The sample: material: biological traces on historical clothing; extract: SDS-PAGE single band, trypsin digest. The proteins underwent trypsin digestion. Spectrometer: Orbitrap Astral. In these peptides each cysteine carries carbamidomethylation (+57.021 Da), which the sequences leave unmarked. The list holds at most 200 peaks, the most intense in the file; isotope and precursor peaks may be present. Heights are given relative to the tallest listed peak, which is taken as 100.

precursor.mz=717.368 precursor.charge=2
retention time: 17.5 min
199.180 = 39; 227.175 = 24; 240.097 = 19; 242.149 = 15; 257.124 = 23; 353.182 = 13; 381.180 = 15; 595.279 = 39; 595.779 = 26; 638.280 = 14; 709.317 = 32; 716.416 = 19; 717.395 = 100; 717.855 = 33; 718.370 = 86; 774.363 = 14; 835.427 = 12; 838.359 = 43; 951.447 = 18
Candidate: IIQQLEAEQM[Oxidation]SK [about even, 50%]; IIQQIEAEQM[Oxidation]SK [about even, 50%]
The sequence fits with Ile and with Leu.
Precursor neutral mass: 1432.721 Da
Identified fragments for the leading candidate: 838.36 [y7+], 199.18 [a2+], 595.28 [y10-H2O++], 709.32 [y6+], 595.78 [y10-H2O++ isotope], 227.18 [b2+], 257.12 [int QQ], 951.45 [y8+], 381.18 [y3+], 242.15 [int IQ], 638.28 [y5+], 774.36 [y7-CH4SO+]